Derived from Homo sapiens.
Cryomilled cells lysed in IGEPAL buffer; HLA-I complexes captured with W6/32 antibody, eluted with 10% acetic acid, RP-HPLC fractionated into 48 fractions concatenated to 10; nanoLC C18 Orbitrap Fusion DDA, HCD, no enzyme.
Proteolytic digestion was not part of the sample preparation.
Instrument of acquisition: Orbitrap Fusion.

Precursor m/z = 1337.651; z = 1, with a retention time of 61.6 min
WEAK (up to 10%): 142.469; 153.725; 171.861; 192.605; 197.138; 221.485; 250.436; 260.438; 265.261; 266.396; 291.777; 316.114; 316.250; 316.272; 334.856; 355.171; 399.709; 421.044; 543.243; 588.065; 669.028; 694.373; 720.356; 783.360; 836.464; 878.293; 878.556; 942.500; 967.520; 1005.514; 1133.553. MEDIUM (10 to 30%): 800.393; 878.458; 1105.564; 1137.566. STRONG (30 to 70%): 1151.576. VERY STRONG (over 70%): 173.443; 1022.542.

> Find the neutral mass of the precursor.
1336.644 Da, the result of (m/z minus 1.00728) times 1.

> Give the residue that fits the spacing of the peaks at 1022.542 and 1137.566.
A gap of 115.024 fits aspartate (D), residue mass 115.027.

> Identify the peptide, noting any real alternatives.
AEDLNTRVAYW 99%

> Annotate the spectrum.
* 316.114 = b3+
* 543.243 = b5+
* 694.373 = y5+
* 783.360 = b7-NH3+
* 800.393 = b7+
* 1005.514 = y8-NH3+
* 1022.542 = y8+
* 1105.564 = a10+
* 1133.553 = b10+
* 1137.566 = y9+

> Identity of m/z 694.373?
m/z 694.373 is labelled y5+, which refers to the last 5 residues (RVAYW), charge 1+.

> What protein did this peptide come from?
Transmembrane emp24 domain-containing protein 7 (TMED7, Q9Y3B3), residues 179 to 189.

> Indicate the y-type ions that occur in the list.
y5, y8 and y9.

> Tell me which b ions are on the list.
b3, b5, b7 and b10.